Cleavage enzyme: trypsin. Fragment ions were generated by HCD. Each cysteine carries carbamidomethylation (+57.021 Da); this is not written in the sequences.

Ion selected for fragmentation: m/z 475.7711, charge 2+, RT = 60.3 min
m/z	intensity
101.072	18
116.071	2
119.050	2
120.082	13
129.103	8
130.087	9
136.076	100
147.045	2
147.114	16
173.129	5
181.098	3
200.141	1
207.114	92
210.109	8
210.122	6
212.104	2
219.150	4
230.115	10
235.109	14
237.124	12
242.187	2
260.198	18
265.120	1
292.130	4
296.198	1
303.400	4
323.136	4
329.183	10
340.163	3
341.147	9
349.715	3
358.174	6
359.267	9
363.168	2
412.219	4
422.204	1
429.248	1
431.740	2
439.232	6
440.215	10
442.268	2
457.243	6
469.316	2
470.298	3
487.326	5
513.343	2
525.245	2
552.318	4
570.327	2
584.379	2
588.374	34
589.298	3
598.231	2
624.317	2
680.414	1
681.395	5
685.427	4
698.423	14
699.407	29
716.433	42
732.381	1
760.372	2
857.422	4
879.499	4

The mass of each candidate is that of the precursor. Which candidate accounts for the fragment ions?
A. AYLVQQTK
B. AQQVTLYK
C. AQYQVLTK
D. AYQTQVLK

Which one? D, AYQTQVLK. Matched fragment ions of the b and y series: 4 for A, 2 for B, 4 for C and 9 for D.

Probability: 99%
Assigned peaks: 101.072 = immonium Q; 129.103 = y1-18; 130.087 = y1-17; 136.076 = immonium Y; 147.114 = y1; 207.114 = a2; 212.104 = int(QT-18); 230.115 = int(QT); 235.109 = b2; 242.187 = y2-18; 260.198 = y2; 292.130 = int(YQ); 329.183 = int(TQV); 340.163 = int(QTQ-18); 349.715 = y6-18^2; 358.174 = int(QTQ); 359.267 = y3; 363.168 = b3; 431.740 = y7-17^2; 442.268 = int(TQVL); 457.243 = int(QTQV); 469.316 = y4-18; 470.298 = y4-17; 487.326 = y4; 588.374 = y5; 698.423 = y6-18; 699.407 = y6-17; 716.433 = y6; 879.499 = y7